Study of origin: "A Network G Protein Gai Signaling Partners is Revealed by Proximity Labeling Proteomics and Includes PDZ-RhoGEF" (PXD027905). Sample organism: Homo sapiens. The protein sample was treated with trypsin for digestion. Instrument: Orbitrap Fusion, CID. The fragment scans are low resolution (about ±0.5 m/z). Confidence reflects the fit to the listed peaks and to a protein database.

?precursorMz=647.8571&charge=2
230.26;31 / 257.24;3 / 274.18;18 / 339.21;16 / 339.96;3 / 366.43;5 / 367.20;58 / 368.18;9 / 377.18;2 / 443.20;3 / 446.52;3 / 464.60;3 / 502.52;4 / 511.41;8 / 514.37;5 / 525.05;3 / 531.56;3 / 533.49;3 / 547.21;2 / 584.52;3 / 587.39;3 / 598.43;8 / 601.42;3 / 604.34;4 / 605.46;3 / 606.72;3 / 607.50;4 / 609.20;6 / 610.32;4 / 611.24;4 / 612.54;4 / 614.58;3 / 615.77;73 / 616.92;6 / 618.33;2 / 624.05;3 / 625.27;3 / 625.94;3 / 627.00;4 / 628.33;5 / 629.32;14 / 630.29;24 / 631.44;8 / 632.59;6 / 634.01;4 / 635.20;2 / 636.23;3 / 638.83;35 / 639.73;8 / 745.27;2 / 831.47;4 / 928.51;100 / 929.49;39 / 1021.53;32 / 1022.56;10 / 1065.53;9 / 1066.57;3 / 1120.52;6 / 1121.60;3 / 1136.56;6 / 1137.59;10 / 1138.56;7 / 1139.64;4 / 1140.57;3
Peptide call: [TMT6plex]-HPSVNQEVR
Probability correct: 98%
Cleavages seen: 4 of 8
Taxon: Homo sapiens
Neutral mass: 1293.700 Da
Fragment assignments: y2 at 274.18, a1 at 339.21, b1 at 367.20, b1 13C at 368.18, b7++ at 511.41, y5-NH3 at 628.33, precursor-H2O++ at 638.83, y7 at 831.47, y8 at 928.51, y8 13C at 929.49, b7 at 1021.53, b7 13C at 1022.56, b8 at 1120.52, b8 13C at 1121.60